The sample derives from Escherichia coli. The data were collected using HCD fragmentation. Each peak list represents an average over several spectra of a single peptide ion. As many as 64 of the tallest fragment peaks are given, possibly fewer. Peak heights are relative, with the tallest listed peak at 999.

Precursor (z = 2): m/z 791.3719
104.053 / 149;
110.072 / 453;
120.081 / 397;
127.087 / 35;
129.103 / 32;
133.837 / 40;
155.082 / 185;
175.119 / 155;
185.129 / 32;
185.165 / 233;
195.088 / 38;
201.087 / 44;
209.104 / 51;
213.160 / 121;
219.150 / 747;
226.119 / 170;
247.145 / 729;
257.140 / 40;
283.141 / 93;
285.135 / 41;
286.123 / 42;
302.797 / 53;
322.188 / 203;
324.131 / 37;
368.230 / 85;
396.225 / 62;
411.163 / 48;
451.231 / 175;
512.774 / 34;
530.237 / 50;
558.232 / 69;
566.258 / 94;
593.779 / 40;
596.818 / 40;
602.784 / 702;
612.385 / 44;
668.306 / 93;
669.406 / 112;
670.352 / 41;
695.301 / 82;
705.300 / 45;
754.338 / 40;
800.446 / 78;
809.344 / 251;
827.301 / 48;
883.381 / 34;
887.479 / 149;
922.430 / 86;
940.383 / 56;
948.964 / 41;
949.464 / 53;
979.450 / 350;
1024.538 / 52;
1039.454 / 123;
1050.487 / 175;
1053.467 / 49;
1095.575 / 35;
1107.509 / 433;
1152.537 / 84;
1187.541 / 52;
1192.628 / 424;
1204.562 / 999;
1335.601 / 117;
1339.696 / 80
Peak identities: 175.119 y1 +R; 322.188 y2 +F; 451.231 y3 +E; 566.258 y4 +D; 695.301 y5 +E; 809.344 y6 +N; 922.430 y7 +L; 979.450 y8 +G; 1050.487 y9 +A; 1107.509 y10 +G; 1204.562 y11 +P; 602.784 y11++; 1335.601 y12 +M; 668.306 y12++; 247.145 b2 +FV; 1187.541 y11-NH3; 593.779 y11-H2O++; 219.150 a2; 127.087 PG-CO internal; 155.082 PG internal; 226.119 PGA internal; 283.141 PGAG internal; 286.123 MPG internal; 396.225 PGAGL internal; 104.053 immonium M; 120.081 immonium F
Shortlist:
1. FVMPGAGLNEDEFR (confidence 99%)
Calculated mass: 1580.7293 Da | Cleavages seen: 12 of 13 | Stretches of unproven order: F1-V2